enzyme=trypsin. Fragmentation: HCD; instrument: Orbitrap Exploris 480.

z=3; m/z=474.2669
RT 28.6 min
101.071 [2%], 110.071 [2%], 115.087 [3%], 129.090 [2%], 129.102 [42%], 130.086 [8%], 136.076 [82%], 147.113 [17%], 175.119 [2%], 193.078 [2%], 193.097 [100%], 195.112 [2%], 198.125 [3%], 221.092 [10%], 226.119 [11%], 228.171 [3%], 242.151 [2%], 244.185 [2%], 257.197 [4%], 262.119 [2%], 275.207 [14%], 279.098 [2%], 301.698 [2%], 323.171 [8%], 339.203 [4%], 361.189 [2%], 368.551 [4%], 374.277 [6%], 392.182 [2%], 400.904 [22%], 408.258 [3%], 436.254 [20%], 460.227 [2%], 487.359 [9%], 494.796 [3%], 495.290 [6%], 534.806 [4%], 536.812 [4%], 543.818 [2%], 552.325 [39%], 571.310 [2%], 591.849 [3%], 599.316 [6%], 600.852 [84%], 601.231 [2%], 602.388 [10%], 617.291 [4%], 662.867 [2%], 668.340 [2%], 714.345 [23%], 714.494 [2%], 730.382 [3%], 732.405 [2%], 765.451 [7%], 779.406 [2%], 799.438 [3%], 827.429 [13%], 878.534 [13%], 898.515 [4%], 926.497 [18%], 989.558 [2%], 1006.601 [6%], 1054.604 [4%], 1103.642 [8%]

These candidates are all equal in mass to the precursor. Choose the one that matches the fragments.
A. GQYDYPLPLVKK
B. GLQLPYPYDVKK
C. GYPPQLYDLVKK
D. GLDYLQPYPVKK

The answer is C. Number of matched b and y ions: 5 for A, 3 for B, 14 for C and 3 for D.

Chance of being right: 0.99
Assignments: a(2) at 193.097 | y(10)++ at 600.852 | imm. Y at 136.076 | y(1)-H2O at 129.102 | y(9)++ at 552.325 | internal PPQLYD at 714.345 | y(10)+++ at 400.904 | internal PPQL at 436.254 | y(1) at 147.113 | y(2) at 275.207 | y(7) at 878.534 | internal PQ at 226.119 | y(5) at 602.388 | b(2) at 221.092 | y(4) at 487.359 | y(9) at 1103.642 | internal PPQ at 323.171 | y(1)-NH3 at 130.086 | y(6) at 765.451 | internal PPQLY at 599.316 | y(3) at 374.277 | y(8) at 1006.601 | y(8)-NH3++ at 495.290 | y(9)+++ at 368.551 | internal PQL at 339.203 | internal PQLYD at 617.291 | y(2)-H2O at 257.197 | y(8)-H2O++ at 494.796 | y(10)-H2O++ at 591.849 | internal VK at 228.171 | internal PQ-CO at 198.125 | internal QL at 242.151 | imm. Q at 101.071 | y(8)-NH3 at 989.558 | internal PP at 195.112 | y(4)++ at 244.185 | internal LYD at 392.182 | internal YD at 279.098 | y(5)++ at 301.698 | y(9)-NH3++ at 543.818